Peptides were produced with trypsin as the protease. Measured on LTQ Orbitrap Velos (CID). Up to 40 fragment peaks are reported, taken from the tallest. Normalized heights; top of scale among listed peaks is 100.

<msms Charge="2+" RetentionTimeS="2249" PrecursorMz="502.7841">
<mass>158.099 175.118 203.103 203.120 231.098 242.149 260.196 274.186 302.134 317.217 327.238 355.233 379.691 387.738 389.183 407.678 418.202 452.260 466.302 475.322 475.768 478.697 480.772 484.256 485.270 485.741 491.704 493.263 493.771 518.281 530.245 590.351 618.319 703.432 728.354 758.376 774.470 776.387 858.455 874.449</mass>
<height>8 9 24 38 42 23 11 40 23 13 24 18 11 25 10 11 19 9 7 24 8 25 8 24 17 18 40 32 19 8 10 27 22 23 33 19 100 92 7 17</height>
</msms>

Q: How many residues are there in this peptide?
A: 9 amino acid residues.

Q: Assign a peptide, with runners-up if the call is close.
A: TEALDSLKK
Match probability: 0.98
Runners-up: nothing close

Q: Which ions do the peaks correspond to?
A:
| m/z | ion |
|---|---|
| 203.10 | a2 |
| 231.10 | b2 |
| 302.13 | b3 |
| 387.74 | y7^2 |
| 452.26 | y8^2 |
| 475.32 | y4 |
| 530.25 | b5 |
| 590.35 | y5 |
| 703.43 | y6 |
| 774.47 | y7 |
| 858.46 | b8 |

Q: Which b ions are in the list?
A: b2, b3, b5 and b8.

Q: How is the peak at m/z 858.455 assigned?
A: Identity of m/z 858.455: b8 - the first 8 residues (TEALDSLK), charge 1+.